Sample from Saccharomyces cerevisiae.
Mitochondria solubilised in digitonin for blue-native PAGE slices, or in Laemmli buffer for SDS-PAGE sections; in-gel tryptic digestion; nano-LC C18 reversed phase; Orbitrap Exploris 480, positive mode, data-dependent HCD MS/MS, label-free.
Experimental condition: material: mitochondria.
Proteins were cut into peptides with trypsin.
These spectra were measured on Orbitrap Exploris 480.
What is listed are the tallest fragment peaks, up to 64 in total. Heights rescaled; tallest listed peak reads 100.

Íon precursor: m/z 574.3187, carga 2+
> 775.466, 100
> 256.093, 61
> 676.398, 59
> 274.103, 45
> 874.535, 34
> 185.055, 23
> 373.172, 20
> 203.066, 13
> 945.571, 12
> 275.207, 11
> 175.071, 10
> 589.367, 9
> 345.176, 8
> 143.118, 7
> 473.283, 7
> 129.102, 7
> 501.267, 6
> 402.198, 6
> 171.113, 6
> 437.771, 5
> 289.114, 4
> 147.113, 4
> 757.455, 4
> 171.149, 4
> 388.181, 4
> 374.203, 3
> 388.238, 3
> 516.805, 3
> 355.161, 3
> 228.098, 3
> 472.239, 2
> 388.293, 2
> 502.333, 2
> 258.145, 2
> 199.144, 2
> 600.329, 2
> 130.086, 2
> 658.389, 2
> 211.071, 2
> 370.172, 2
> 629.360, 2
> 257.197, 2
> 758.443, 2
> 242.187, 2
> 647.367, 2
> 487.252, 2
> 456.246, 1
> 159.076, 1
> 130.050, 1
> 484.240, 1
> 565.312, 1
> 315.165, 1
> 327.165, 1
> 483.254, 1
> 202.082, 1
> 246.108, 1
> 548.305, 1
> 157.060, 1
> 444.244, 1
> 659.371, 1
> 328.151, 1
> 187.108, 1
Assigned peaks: 147.113 (y1), 275.207 (y2), 388.293 (y3), 502.333 (y4), 589.367 (y5), 676.398 (y6), 775.466 (y7), 388.238 (y7 2+), 874.535 (y8), 437.771 (y8 2+), 945.571 (y9), 516.805 (y10 2+), 203.066 (b2), 274.103 (b3), 373.172 (b4), 472.239 (b5), 501.267 (b10 2+), 129.102 (y1-H2O), 130.086 (y1-NH3), 257.197 (y2-H2O), 658.389 (y6-H2O), 659.371 (y6-NH3), 757.455 (y7-H2O), 758.443 (y7-NH3), 185.055 (b2-H2O), 256.093 (b3-H2O), 355.161 (b4-H2O), 175.071 (a2), 246.108 (a3), 345.176 (a4), 444.244 (a5), 565.312 (precursor-H2O 2+), 143.118 (int. AV-CO), 159.076 (int. SA), 171.113 (int. AV), 171.149 (int. VV-CO), 187.108 (int. VS), 199.144 (int. VV), 202.082 (int. SN), 242.187 (int. IK), 258.145 (int. SAV), 289.114 (int. SSN), 315.165 (int. SNI), 388.181 (int. VSSN), 402.198 (int. SSNI)
Likeliest peptide: DSAVVSSNIKK
Estimated confidence: 0.99
Chemical formula: C48H86N14O18; Calculated monoisotopic mass: 1146.6245 Da; From protein: Cytochrome b-c1 complex subunit 2, mitochondrial (QCR2, P07257); Residues: 293-303; Order not fixed by the main ion series: none